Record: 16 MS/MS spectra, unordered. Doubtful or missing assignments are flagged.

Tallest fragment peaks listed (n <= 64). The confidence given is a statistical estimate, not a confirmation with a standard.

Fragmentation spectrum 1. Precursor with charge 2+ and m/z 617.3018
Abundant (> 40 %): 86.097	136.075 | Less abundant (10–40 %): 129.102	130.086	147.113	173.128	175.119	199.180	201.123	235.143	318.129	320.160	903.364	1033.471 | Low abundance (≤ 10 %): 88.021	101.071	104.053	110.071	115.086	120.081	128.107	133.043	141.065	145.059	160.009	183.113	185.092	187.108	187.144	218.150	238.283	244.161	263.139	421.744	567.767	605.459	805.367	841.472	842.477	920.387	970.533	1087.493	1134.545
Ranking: {"VTIDSSYDIAK with a sodium ion in place of a proton (+21.982 Da) (unlocalised)": "probable"}
Fragment matches:
mz,ion
86.097,Imm-L/I
129.102,y1-H2O
130.086,y1-NH3
136.075,Imm-Y
147.113,y1
173.128,a2
183.113,b2-H2O
201.123,b2
218.150,y2
567.767,y10^2
805.367,y7
903.364,b8
920.387,y8
1033.471,y9
1087.493,b10
1134.545,y10

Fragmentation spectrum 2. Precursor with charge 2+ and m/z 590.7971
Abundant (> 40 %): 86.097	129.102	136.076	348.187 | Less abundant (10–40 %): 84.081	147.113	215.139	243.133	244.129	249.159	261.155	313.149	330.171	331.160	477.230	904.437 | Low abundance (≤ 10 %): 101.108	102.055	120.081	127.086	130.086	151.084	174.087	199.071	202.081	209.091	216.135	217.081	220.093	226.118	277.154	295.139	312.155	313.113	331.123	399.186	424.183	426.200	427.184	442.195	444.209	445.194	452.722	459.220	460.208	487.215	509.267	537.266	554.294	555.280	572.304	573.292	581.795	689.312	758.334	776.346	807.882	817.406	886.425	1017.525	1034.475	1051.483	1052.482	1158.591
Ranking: {"YISKYELDK, carrying a sodium ion in place of a proton (+21.982 Da) at an undetermined site": "probable"}
Fragment matches:
mz,ion
84.081,Imm-K-NH3
86.097,Imm-L/I
101.108,Imm-K
129.102,y1-H2O
130.086,y1-NH3
136.076,Imm-Y
147.113,y1
244.129,y2-H2O
249.159,a2
277.154,b2
444.209,y7-NH3^2
452.722,y7^2
509.267,y8^2
581.795,precursor-H2O^2
689.312,y5
817.406,y6
886.425,y7-H2O
904.437,y7
1017.525,y8
1034.475,b8

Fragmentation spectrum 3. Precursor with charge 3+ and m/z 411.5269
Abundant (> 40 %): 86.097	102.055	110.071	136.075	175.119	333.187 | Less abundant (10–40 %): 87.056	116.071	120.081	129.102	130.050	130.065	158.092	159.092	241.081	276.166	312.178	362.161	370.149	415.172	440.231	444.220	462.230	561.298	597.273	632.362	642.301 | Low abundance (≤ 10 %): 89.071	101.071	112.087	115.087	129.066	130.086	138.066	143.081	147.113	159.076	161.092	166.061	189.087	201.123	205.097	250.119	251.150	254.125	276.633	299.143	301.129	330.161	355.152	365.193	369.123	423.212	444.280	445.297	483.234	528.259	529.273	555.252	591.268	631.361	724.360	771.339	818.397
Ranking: {"[+57.0215]-GYHLNEEGTR": "possible", "GYH[+57.0215]LNEEGTR": "unlikely"}
Fragment matches (top candidate):
mz,ion
86.097,Imm-L/I
87.056,a1
102.055,Imm-E
110.071,Imm-H
112.087,Imm-R-NH3
136.075,Imm-Y
158.092,y1-NH3
159.076,GT internal
175.119,y1
250.119,a2
251.150,HL internal
276.166,y2
301.129,YH internal
333.187,y3
365.193,HLN internal
415.172,b3
444.220,y4-H2O
462.230,y4
528.259,b4
591.268,y5
642.301,b5
771.339,b6
818.397,y7

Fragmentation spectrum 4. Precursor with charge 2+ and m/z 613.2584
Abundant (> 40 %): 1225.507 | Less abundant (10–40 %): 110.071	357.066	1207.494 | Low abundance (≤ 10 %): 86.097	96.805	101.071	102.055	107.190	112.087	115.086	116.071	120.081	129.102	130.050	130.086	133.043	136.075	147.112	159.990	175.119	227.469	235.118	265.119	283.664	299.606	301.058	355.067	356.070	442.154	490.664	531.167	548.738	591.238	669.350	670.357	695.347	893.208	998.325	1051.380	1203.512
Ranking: {"EYTDASFTNR with a sodium ion in place of a proton (+21.982 Da) (unlocalised)": "unlikely"}
Fragment matches:
mz,ion
102.055,a1
112.087,Imm-R-NH3
120.081,Imm-F
136.075,Imm-Y
175.119,y1
265.119,a2
531.167,b4
548.738,y9^2
695.347,y6
1225.507,precursor

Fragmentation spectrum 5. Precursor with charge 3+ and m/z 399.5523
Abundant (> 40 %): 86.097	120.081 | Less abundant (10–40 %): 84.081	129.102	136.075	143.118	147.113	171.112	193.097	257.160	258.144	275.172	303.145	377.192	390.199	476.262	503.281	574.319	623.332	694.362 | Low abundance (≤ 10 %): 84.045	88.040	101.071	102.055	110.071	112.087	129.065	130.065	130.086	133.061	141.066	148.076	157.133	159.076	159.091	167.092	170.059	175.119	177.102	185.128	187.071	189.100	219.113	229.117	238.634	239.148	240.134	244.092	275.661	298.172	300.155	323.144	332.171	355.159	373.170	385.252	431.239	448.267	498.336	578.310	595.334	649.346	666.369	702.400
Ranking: {"[+57.0215]-YRVFALDQK": "likely"}
Fragment matches:
mz,ion
84.045,Imm-Q-NH3
84.081,Imm-K-NH3
86.097,Imm-L/I
88.040,Imm-D
101.071,Imm-Q
112.087,Imm-R-NH3
120.081,Imm-F
129.102,y1-H2O
130.086,y1-NH3
136.075,Imm-Y
147.113,y1
157.133,AL-CO internal
185.128,AL internal
189.100,b2^2
193.097,a1
219.113,FA internal
229.117,LD internal
238.634,b3^2
244.092,DQ internal
257.160,y2-H2O
258.144,y2-NH3
275.172,y2
300.155,ALD internal
373.170,y3-NH3
377.192,b2
390.199,y3
448.267,a3
476.262,b3
503.281,y4
574.319,y5
595.334,a4
623.332,b4
666.369,a5
694.362,b5

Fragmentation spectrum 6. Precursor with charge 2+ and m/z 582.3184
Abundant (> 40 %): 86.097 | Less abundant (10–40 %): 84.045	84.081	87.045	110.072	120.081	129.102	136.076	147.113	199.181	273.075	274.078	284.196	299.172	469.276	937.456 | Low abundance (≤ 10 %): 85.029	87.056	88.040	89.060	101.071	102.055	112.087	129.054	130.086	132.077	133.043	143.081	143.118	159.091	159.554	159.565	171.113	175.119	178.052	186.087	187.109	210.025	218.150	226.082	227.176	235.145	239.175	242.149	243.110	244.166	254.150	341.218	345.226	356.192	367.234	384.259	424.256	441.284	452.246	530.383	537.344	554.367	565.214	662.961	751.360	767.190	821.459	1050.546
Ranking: {"IISVELPGDAK, carrying a sodium ion in place of a proton (+21.982 Da) at an undetermined site": "possible"}
Fragment matches:
mz,ion
84.045,Imm-E-H2O
84.081,Imm-K-NH3
86.097,Imm-L/I
102.055,Imm-E
129.102,y1-H2O
130.086,y1-NH3
147.113,y1
199.181,a2
218.150,y2
227.176,b2
751.360,y7
937.456,y9
1050.546,y10

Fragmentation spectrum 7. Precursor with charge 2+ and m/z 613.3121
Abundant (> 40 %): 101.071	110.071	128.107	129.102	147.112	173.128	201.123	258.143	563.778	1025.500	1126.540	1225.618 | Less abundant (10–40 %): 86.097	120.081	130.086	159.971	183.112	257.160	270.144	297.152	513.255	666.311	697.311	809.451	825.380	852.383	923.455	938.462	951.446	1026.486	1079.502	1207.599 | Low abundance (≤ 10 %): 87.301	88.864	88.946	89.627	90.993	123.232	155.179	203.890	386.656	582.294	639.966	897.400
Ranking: {"VTSIQDWVQK with a sodium ion in place of a proton (+21.982 Da); the site is not settled": "probable"}
Fragment matches:
mz,ion
86.097,Imm-L/I
101.071,Imm-Q
129.102,y1-H2O
130.086,y1-NH3
147.112,y1
173.128,a2
183.112,b2-H2O
201.123,b2
257.160,y2-H2O
258.143,y2-NH3
270.144,b3-H2O
513.255,y8^2
563.778,y9^2
666.311,b6
825.380,y6
852.383,b7
923.455,a8
938.462,y7
951.446,b8
1025.500,y8
1079.502,b9
1126.540,y9
1225.618,precursor

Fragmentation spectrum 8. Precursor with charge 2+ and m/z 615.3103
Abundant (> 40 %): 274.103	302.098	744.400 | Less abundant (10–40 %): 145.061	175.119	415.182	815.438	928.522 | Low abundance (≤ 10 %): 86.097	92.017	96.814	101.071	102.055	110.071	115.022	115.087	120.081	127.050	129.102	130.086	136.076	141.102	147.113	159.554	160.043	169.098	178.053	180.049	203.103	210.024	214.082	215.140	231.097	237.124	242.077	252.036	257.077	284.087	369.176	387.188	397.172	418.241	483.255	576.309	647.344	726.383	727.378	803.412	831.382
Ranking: {"[+57.0215]-DELAPAGTGVSR": "possible", "DE[+57.0215]LAPAGTGVSR": "unlikely", "D[+57.0215]ELAPAGTGVSR": "unlikely"}
Fragment matches (top candidate):
mz,ion
86.097,Imm-L/I
102.055,Imm-E
141.102,AP-CO internal
145.061,a1
169.098,AP internal
175.119,y1
274.103,a2
284.087,b2-H2O
302.098,b2
387.188,a3
397.172,b3-H2O
415.182,b3
418.241,y4
483.255,PAGTGV internal
576.309,y6
647.344,y7
726.383,y8-H2O
727.378,y8-NH3
744.400,y8
815.438,y9
928.522,y10

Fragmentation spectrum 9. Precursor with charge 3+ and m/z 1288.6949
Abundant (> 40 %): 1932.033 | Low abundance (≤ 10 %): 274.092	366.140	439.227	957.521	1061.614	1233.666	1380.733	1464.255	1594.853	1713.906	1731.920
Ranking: {"QVNPEKETAVEGLPGLVVAGYSYWTLAYALRLAGAR at M+1": "possible"}
Fragment matches:
mz,ion
439.227,b4
957.521,b19-H2O^2
1061.614,y10
1932.033,b19

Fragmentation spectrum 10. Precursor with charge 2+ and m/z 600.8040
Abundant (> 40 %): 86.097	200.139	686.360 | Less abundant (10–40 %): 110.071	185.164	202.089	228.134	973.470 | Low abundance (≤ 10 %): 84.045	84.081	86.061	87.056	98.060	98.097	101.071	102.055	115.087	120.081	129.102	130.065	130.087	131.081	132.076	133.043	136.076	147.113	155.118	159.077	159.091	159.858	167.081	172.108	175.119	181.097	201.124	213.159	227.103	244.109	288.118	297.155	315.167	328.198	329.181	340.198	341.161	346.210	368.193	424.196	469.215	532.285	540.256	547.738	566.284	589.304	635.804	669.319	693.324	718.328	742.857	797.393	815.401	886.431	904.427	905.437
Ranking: {"[+57.0215]-GLSAEPGWQAK": "likely"}
Fragment matches:
mz,ion
84.045,Imm-E-H2O
84.081,Imm-K-NH3
86.097,Imm-L/I
87.056,a1
101.071,Imm-Q
102.055,Imm-E
129.102,y1-H2O
130.087,y1-NH3
131.081,SA-CO internal
147.113,y1
159.077,SA internal
159.091,Imm-W
200.139,a2
201.124,y2-NH3
227.103,EP internal
228.134,b2
244.109,GW internal
288.118,SAE internal
297.155,b3-H2O
315.167,b3
328.198,y3-H2O
329.181,y3-NH3
341.161,PGW internal
346.210,y3
368.193,b4-H2O
469.215,PGWQ internal
532.285,y4
540.256,PGWQA internal
589.304,y5
669.319,b7
686.360,y6
797.393,y7-H2O
815.401,y7
886.431,y8
973.470,y9

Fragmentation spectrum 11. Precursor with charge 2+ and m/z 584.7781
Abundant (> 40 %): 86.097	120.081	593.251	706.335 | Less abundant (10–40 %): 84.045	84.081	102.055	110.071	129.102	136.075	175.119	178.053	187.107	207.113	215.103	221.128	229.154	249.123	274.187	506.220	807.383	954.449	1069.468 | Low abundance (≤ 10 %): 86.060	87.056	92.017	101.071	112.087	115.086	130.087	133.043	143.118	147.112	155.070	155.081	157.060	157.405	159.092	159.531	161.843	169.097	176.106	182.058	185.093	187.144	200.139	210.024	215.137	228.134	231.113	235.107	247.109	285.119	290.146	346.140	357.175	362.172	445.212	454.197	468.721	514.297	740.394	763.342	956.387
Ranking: {"VDFTLSSERD": "confident"}
Fragment matches:
mz,ion
84.045,Imm-E-H2O
86.097,Imm-L/I
102.055,Imm-E
112.087,Imm-R-NH3
120.081,Imm-F
187.107,a2
187.144,TL-CO internal
215.103,b2
215.137,TL internal
221.128,FT-CO internal
231.113,FT-H2O internal
249.123,FT internal
290.146,y2
362.172,b3
445.212,b4-H2O
468.721,y8-H2O^2
506.220,y4
593.251,y5
706.335,y6
807.383,y7
954.449,y8
1069.468,y9

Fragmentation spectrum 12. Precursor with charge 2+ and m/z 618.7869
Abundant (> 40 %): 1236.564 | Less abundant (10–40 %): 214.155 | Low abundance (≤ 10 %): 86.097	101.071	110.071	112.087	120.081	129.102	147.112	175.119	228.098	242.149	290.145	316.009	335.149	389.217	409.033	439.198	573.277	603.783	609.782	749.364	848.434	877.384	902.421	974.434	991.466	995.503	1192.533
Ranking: {"SSAPPITPEC[+57.0215]R with a sodium ion in place of a proton (+21.982 Da); the site is not settled": "possible"}
Fragment matches:
mz,ion
86.097,Imm-L/I
112.087,Imm-R-NH3
175.119,y1
228.098,b3-H2O
335.149,y2
439.198,y7-NH3^2
609.782,precursor-H2O^2
877.384,y7-NH3
902.421,b9
974.434,y8-NH3
991.466,y8
1236.564,precursor

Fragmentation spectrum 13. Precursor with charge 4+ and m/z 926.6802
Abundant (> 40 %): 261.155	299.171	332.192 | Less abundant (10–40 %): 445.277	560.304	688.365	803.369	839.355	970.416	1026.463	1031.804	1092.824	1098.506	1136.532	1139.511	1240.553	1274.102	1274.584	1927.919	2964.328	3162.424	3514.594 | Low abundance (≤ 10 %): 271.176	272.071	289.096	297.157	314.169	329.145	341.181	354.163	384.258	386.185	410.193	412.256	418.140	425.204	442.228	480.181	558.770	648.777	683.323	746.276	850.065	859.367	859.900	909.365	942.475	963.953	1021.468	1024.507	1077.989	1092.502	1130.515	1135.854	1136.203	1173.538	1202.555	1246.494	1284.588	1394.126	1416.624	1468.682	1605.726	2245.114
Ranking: {"VAQLEAQC[+57.0215]QEPC[+57.0215]KDTVQIHDITGKDC[+47.9847]QDIANK": "possible"}
Fragment matches:
mz,ion
261.155,y2
271.176,a3
289.096,QC[+57.0215] internal
299.171,b3
314.169,LEA internal
329.145,EAQ internal
332.192,y3
386.185,PC[+57.0215]K internal
412.256,b4
418.140,C[+57.0215]QE internal
442.228,AQLE internal
445.277,y4
560.304,y5
688.365,y6
803.369,y14^2
839.355,y7
859.900,y15^2
1135.854,y29^3
1136.532,y20-H2O^2
1139.511,y10
1240.553,y11
1274.102,y22^2
1274.584,b22-NH3^2
1394.126,y24-NH3^2
1468.682,y13
1605.726,y14
1927.919,y17-H2O
2964.328,y25

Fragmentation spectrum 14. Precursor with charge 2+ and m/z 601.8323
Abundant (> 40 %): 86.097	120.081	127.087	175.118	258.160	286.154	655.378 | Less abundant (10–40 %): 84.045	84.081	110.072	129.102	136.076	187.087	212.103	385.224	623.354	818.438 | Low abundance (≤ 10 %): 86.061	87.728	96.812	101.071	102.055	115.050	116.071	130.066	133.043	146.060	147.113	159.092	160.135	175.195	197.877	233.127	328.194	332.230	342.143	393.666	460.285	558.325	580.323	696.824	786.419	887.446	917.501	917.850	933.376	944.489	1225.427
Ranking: {"VWVYPPEK[+57.0215]K": "likely"}
Fragment matches:
mz,ion
84.045,Imm-E-H2O
84.081,Imm-K-NH3
102.055,Imm-E
129.102,y1-H2O
136.076,Imm-Y
147.113,y1
159.092,Imm-W
258.160,a2
286.154,b2
328.194,y5^2
332.230,y2
385.224,b3
558.325,y4
655.378,y5
818.438,y6
917.501,y7

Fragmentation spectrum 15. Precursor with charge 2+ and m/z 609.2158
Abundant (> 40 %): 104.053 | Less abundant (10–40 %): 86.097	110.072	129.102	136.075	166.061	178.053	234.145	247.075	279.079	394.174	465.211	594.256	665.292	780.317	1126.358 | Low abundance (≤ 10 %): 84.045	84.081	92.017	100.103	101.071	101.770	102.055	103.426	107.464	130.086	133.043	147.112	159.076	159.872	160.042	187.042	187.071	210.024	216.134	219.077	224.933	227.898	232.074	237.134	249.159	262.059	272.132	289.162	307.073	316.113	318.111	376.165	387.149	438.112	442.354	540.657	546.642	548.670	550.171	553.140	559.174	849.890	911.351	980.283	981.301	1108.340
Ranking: {"C[+39.9949]YMDAEAC[+57.0215]SK": "likely"}
Fragment matches:
mz,ion
84.045,Imm-E-H2O
84.081,Imm-K-NH3
102.055,Imm-E
104.053,Imm-M
129.102,y1-H2O
130.086,y1-NH3
133.043,Imm-C(cam)
136.075,Imm-Y
147.112,y1
159.076,DA-CO internal
187.071,DA internal
216.134,y2-H2O
219.077,MD-CO internal
232.074,AC[+57.0215] internal
234.145,y2
247.075,MD internal
279.079,a2
307.073,b2
316.113,DAE internal
318.111,MDA internal
376.165,y3-H2O
387.149,DAEA internal
394.174,y3
438.112,b3
465.211,y4
553.140,b4
594.256,y5
665.292,y6
780.317,y7
911.351,y8

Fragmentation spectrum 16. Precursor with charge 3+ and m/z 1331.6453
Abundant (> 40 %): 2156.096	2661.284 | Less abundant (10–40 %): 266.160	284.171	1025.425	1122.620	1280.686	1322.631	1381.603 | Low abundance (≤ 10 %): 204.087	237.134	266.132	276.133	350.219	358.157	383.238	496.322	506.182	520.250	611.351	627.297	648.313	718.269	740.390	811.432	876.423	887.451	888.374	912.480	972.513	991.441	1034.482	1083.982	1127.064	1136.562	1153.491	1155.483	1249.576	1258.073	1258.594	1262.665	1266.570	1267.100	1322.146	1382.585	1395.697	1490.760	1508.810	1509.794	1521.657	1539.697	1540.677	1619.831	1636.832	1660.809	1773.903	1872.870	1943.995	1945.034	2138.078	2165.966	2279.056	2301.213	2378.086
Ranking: {"FQDDPDGLHQLDGTPLTAEDIVHKIAARIYEEN[+0.9840]DR": "likely", "FQDDPDGLHQLDGTPLTAEDIVHKIAARIYEENDR at M+1": "unlikely"}
Fragment matches (top candidate):
mz,ion
276.133,b2
506.182,b4
718.269,b6
888.374,b8
1025.425,b9
1153.491,b10
1249.576,b23-NH3^2
1258.073,b23^2
1266.570,b11
1322.146,b24^2
1381.603,b12
1521.657,b14-H2O
1539.697,b14
2165.966,b20
2279.056,b21
2378.086,b22

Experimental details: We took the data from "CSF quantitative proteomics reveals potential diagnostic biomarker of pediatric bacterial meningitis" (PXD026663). Taxonomy: Homo sapiens. The proteins had been digested by trypsin. Source instrument: Q Exactive. Multiply charged fragments may be listed at their singly charged m/z, since the data were charge-deconvoluted.